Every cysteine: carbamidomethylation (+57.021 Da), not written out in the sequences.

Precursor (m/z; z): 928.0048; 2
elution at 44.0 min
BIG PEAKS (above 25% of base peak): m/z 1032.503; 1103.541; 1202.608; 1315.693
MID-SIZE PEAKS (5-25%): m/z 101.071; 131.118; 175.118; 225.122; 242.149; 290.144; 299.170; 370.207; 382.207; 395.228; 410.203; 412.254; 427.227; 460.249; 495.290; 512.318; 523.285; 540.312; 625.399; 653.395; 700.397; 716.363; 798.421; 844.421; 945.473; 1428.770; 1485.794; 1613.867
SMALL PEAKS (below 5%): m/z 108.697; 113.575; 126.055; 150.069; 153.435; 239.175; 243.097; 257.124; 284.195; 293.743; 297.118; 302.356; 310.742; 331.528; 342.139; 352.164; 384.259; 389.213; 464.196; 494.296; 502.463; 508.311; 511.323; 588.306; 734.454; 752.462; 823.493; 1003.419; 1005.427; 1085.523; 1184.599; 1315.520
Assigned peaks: [(175.118, "y1 +R"), (290.144, "y2 +D"), (389.213, "y3 +V"), (460.249, "y4 +A"), (588.306, "y5 +Q"), (716.363, "y6 +Q"), (844.421, "y7 +Q"), (945.473, "y8 +T"), (1032.503, "y9 +S"), (1103.541, "y10 +A"), (1202.608, "y11 +V"), (1315.693, "y12 +L"), (1428.770, "y13 +L"), (1485.794, "y14 +G"), (1613.867, "y15 +Q"), (242.149, "b2 +LQ"), (370.207, "b3 +Q"), (427.227, "b4 +G"), (540.312, "b5 +L"), (653.395, "b6 +L"), (752.462, "b7 +V"), (823.493, "b8 +A"), (1085.523, "y10-H2O"), (1184.599, "y11-H2O"), (798.421, "y15-H2O^2+"), (225.122, "b2-NH3"), (410.203, "b4-NH3"), (523.285, "b5-NH3"), (734.454, "b7-H2O"), (512.318, "a5"), (625.399, "a6"), (257.124, "internal QQ"), (284.195, "internal GLL"), (299.170, "internal QGL"), (412.254, "internal QGLL"), (101.071, "Imm-Q")]
Best candidate: LQQGLLVASTQQQAVDR (prob. 0.99)
Theoretical neutral mass: 1853.9959 Da; Precursor error: -0.5 ppm; Share of listed intensity explained: 83%; Backbone bonds with an ion: 15 of 16; Precursor neutral mass: 1853.995 Da; Residues whose order the peaks leave open: L1-Q2

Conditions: Sampled organism(s): Actinia fragacea. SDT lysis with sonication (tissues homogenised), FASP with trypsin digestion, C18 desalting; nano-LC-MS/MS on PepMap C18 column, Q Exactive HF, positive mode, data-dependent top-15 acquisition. Conditions of this sample: material: nematocysts; extract: SDT buffer protein extract, trypsin digest. Protein digestion was performed with trypsin. MS/MS acquired on Q Exactive HF.